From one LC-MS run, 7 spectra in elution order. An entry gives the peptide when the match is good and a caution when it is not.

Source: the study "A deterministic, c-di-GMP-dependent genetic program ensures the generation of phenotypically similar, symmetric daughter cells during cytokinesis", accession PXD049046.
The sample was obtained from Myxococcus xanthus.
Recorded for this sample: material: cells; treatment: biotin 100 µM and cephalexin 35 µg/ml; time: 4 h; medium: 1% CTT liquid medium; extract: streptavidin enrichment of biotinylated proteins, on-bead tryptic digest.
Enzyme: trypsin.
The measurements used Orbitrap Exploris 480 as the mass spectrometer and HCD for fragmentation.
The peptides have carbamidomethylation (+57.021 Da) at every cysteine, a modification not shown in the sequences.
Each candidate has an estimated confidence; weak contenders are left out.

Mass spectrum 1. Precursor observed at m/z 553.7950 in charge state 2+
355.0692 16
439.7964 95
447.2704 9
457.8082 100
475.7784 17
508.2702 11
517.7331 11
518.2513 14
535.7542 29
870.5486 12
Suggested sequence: no reliable match

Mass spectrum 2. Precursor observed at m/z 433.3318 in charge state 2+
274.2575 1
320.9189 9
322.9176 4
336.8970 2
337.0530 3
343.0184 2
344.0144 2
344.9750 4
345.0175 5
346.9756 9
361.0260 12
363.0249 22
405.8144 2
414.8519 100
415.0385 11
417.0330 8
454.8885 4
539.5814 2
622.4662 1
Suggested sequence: unidentified

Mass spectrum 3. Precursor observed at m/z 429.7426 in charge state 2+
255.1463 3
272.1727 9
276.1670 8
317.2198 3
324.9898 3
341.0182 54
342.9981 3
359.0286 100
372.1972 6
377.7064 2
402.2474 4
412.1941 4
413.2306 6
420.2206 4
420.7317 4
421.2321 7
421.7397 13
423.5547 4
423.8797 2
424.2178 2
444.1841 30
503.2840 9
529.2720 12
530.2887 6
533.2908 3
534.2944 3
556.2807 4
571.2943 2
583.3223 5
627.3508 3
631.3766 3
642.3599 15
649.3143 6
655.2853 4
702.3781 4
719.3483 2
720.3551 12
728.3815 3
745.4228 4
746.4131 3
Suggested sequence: no reliable match

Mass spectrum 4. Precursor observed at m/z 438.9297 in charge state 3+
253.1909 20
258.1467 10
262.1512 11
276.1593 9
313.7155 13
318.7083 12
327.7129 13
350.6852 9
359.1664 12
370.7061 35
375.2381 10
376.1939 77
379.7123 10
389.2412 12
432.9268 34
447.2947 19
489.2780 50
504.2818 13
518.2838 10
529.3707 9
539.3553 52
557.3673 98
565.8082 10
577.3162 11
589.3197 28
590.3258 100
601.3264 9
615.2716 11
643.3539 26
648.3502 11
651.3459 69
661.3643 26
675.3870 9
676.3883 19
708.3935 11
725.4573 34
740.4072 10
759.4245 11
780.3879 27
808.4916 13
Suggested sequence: no peptide assigned

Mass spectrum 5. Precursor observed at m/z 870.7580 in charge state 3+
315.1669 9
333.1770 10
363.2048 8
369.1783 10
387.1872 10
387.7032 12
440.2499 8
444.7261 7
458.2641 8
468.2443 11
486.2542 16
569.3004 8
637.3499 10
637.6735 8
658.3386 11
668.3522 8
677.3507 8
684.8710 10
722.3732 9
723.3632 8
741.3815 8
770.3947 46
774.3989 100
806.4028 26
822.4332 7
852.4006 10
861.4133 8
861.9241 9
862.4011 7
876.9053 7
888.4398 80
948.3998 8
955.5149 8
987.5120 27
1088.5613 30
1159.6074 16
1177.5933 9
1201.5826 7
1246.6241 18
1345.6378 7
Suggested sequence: no reliable match

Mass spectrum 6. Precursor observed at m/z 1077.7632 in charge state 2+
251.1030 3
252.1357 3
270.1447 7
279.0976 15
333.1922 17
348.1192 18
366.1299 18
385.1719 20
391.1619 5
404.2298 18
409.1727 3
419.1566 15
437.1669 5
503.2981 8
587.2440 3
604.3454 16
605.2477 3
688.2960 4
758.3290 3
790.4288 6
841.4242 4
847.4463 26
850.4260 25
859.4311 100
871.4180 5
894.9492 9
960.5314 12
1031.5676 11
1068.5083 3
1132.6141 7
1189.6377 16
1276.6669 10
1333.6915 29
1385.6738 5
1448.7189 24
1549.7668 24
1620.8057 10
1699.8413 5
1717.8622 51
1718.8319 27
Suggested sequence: unknown
Part of the spectrum fits: YDSAPATDGSGTALGWTVAWK/2 at m/z 1077.51, with b2 (279.10), y2 (333.19), b3 (366.13), y3 (404.23), b4 (437.17), y4 (503.30), y5 (604.35), y6 (790.43), y7 (847.45), y8 (960.53), y9 (1031.57), y10 (1132.61), y11 (1189.64), y12 (1276.67), y13 (1333.69), y14 (1448.72), y15 (1549.77), y16 (1620.81), y17 (1717.86)

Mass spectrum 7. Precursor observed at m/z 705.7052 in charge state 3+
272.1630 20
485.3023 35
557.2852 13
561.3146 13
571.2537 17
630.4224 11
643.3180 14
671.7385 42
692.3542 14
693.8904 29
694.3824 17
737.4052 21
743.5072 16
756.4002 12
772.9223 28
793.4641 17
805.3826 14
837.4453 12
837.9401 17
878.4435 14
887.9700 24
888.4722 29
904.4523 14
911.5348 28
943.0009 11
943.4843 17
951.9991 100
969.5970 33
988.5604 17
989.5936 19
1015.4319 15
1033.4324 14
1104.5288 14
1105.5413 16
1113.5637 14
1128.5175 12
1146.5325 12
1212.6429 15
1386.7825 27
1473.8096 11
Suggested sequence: IAMNEHSYSLPEISALVLK
Conf.: about even, 60%
Other candidates: none of these (about even, 40%)
Annotated peaks: y9^2+ (485.30), y6 (630.42), y7 (743.51), y9 (969.60), b9-H2O (1015.43), b9 (1033.43), b10-H2O (1128.52), b10 (1146.53)